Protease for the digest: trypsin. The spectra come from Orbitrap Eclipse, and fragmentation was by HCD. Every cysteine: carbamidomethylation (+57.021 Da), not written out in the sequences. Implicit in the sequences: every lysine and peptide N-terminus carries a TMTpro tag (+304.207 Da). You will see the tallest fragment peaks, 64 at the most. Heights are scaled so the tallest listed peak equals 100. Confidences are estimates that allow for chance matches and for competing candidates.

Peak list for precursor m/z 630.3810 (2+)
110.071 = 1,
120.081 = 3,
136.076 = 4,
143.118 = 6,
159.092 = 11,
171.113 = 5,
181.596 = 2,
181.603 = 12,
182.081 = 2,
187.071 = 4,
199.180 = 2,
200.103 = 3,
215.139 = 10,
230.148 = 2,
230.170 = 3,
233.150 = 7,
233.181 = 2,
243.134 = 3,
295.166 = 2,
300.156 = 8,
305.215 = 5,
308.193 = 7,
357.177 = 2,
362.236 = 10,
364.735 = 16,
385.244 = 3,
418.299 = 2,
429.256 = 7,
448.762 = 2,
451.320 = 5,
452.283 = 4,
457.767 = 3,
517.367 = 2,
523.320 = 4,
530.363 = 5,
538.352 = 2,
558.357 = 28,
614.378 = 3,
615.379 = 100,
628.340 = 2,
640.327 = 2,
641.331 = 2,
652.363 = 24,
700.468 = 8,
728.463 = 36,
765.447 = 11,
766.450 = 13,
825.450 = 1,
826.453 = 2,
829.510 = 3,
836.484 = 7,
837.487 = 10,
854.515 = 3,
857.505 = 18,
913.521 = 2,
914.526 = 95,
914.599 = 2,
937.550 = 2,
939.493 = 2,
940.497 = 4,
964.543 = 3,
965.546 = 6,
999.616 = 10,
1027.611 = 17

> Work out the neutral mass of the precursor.
By the relation M = (m/z − 1.00728) × 2, M is 1258.747 Da.

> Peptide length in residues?
10 residues.

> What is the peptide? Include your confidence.
GPVGLEGLLT (99%)

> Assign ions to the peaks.
143.118 internal GL-CO
171.113 internal GL
187.071 internal EG
215.139 y2-H2O
233.150 y2
243.134 internal LE
300.156 internal GLE
305.215 whole tag
357.177 internal GLEG
362.236 b1
385.244 y4-H2O
530.363 a3
558.357 b3
615.379 b4
700.468 a5
728.463 b5
829.510 a6
857.505 b6
914.526 b7
999.616 a8
1027.611 b8

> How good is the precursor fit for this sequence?
The calculated m/z is 630.3801, so the error is +1.4 ppm.